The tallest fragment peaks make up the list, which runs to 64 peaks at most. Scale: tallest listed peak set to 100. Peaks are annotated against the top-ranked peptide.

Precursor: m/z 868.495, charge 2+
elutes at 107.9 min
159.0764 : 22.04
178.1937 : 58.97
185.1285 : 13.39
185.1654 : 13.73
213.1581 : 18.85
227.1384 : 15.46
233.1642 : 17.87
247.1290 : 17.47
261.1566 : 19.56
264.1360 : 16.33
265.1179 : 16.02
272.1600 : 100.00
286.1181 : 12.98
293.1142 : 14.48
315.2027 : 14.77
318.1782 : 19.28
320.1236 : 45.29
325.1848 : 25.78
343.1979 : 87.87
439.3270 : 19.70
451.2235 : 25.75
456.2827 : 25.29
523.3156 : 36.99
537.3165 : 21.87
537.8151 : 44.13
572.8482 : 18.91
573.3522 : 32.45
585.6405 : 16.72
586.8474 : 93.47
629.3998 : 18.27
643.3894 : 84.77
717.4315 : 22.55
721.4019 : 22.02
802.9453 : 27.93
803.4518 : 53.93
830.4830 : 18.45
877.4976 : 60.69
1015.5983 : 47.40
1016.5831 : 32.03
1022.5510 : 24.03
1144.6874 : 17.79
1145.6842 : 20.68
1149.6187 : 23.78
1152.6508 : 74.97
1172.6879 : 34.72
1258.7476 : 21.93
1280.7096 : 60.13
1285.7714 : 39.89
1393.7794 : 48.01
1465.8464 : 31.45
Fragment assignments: 247.1290 = y2, 451.2235 = y4, 1015.5983 = y9, 1152.6508 = y10, 1280.7096 = y11, 1393.7794 = y12, 159.0764 = b2, 272.1600 = b3, 343.1979 = b4, 456.2827 = b5, 721.4019 = b7, 877.4976 = b8, 537.3165 = b10++, 1172.6879 = b11, 586.8474 = b11++, 1285.7714 = b12, 643.3894 = b12++, 802.9453 = b15++, 325.1848 = b4-H2O, 315.2027 = a4, 1144.6874 = a11, 185.1285 = int(AL), 185.1654 = int(VL-CO), 213.1581 = int(VL), 318.1782 = int(LFG), 320.1236 = int(FGD), 803.4518 = b15++ isotope, 1145.6842 = a11 isotope
Peptide call: SALALQHRPVVLFGDL
Reliability: 99%
Alternatives: none close
Formula: C80H130N22O21
Cleavages seen: 12 of 15
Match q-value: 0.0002
Source protein: Epididymis-specific alpha-mannosidase (MAN2B2, Q9Y2E5)
Protein positions: 838-853
Taxon: Homo sapiens
Observed mass: 1734.975 Da
Residues whose order the peaks leave open: S1-A2, P9-V10, F13-G14

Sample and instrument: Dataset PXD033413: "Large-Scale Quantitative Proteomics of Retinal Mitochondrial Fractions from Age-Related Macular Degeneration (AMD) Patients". Source species: Homo sapiens. The sample: material: retinal pigment epithelium, organelle-enriched fraction; clinical group: no AMD (Minnesota Grading System stage 1). enzyme=trypsin. Instrument of acquisition: Orbitrap Fusion Lumos.